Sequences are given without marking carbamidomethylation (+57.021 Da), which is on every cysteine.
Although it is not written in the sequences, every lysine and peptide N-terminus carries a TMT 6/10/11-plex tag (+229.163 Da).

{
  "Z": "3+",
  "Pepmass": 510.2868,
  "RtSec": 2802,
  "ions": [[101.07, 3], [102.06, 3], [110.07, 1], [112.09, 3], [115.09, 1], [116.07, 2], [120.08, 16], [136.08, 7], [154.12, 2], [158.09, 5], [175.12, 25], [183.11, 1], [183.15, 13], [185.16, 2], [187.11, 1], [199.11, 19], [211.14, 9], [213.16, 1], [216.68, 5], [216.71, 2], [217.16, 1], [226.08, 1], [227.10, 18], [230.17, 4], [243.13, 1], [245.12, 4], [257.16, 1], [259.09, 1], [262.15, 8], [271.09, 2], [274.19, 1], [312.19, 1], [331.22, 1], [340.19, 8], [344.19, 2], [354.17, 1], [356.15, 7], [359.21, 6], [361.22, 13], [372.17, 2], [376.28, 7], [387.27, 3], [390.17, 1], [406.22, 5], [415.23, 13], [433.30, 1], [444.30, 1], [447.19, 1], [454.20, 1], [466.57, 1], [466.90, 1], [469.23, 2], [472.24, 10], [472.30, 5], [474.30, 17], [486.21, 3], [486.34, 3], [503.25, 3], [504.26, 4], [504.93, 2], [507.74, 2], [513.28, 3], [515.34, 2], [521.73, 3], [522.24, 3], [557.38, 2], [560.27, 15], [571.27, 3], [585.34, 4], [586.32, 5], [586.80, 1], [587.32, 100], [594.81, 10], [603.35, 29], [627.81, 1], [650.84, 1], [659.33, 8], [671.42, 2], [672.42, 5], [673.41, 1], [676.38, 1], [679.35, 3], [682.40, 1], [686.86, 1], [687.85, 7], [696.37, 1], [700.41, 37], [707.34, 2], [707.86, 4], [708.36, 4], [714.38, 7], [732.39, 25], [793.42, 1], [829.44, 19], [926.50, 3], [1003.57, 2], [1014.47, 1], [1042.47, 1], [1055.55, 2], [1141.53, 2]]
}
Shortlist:
#1 ELDLPEELVSR - firm
Modified residues: only the fixed ones
Bonds covered: 10 of 10
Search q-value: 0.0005
Organism: Rattus norvegicus
Precursor neutral mass: 1527.839 Da
Peak assignments:
102.06 → imm. E
112.09 → imm. R-NH3
158.09 → y1-NH3
175.12 → y1
183.15 → LP-CO internal
185.16 → LV-CO internal
187.11 → VS internal
199.11 → PE-CO internal
211.14 → LP internal
213.16 → LV internal
227.10 → PE internal
230.17 → tag ion
243.13 → EL internal
245.12 → y2-NH3
259.09 → EE internal
262.15 → y2
331.22 → a1
340.19 → LPE internal
344.19 → y3-NH3
354.17 → EEL-H2O internal
356.15 → PEE internal
359.21 → b1
361.22 → y3
372.17 → EEL internal
406.22 → y7-H2O++
415.23 → y7++
444.30 → a2
469.23 → LPEE internal
472.30 → b2
474.30 → y4
585.34 → y5-H2O
586.32 → y5-NH3
587.32 → b3
603.35 → y5
672.42 → a4
682.40 → b4-H2O
700.41 → b4
714.38 → y6-H2O
732.39 → y6
829.44 → y7
926.50 → b6
1055.55 → b7

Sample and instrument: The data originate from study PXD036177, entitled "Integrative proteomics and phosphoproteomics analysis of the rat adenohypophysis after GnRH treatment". This sample is of Rattus norvegicus origin. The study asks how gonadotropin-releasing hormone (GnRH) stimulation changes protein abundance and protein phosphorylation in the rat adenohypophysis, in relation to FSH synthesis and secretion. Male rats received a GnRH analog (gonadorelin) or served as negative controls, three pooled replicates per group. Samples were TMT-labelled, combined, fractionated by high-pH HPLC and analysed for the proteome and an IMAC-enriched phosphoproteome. The sample: material: adenohypophysis; multiplexed conditions: negative control and GnRH (gonadorelin) treated. Digestion protease: trypsin. The mass spectrometer used was Q Exactive HF, with HCD as the fragmentation method.